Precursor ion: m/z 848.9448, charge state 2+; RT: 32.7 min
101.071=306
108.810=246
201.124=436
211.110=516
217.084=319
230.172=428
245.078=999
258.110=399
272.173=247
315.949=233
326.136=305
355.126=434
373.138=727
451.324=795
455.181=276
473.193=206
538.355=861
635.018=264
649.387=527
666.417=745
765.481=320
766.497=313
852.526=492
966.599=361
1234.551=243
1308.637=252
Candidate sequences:
#1 [TMTpro]-M[Oxidation]MMMSLNSK[TMTpro], probability 60%
#2 [TMTpro]-MM[Oxidation]MMSLNSK[TMTpro], probability 15%
#3 [TMTpro]-MMM[Oxidation]MSLNSK[TMTpro], probability 15%
#4 [TMTpro]-MMMM[Oxidation]SLNSK[TMTpro], probability 10%
From protein: POU domain, class 4, transcription factor 2 (Pou4f2, Q63934); Protein positions: 1-9; Organism: Mus musculus
Labelled peaks (first sequence):
101.071=306 (?)
108.810=246 (?)
201.124=436 (?)
211.110=516 (?)
217.084=319 (?)
230.172=428 (?)
245.078=999 (?)
258.110=399 (?)
272.173=247 (?)
315.949=233 (?)
326.136=305 (?)
355.126=434 (?)
373.138=727 (?)
451.324=795 (y1)
455.181=276 (?)
473.193=206 (?)
538.355=861 (y2)
635.018=264 (?)
649.387=527 (?)
666.417=745 (?)
765.481=320 (y4)
766.497=313 (?)
852.526=492 (y5)
966.599=361 (?)
1234.551=243 (?)
1308.637=252 (?)

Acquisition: The sample analysed here came from Mus musculus. Conditions of this sample: material: medial prefrontal cortex. The digestion used trypsin. The instrument was Orbitrap Fusion Lumos.